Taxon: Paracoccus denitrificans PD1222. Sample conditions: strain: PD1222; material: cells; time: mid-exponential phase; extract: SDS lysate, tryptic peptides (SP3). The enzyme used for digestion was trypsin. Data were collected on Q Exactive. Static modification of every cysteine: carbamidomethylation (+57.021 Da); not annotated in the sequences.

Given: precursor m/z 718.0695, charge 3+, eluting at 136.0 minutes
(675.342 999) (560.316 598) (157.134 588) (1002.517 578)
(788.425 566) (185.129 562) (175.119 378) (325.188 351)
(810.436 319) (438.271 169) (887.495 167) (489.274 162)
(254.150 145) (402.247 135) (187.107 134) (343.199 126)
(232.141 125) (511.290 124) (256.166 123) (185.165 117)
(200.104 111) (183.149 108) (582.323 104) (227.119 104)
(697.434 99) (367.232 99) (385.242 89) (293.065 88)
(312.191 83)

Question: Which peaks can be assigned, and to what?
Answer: [(175.119, "y1 +R"), (232.141, "y2 +G"), (402.247, "y4 +GL"), (489.274, "y5 +S"), (560.316, "y6 +A"), (675.342, "y7 +D"), (788.425, "y8 +L"), (887.495, "y9 +V"), (1002.517, "y10 +D"), (185.129, "b2 +AL"), (256.166, "b3 +A"), (343.199, "b4 +S"), (325.188, "b4-H2O"), (438.271, "b5-H2O"), (157.134, "a2"), (200.104, "int AQ"), (312.191, "int PIT"), (385.242, "int LASL"), (511.290, "int PITAQ"), (582.323, "int PITAQA")]

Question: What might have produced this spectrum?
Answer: ALASLPITAQALDVLDASGLGR
Estimated probability: 0.99
Other contenders: -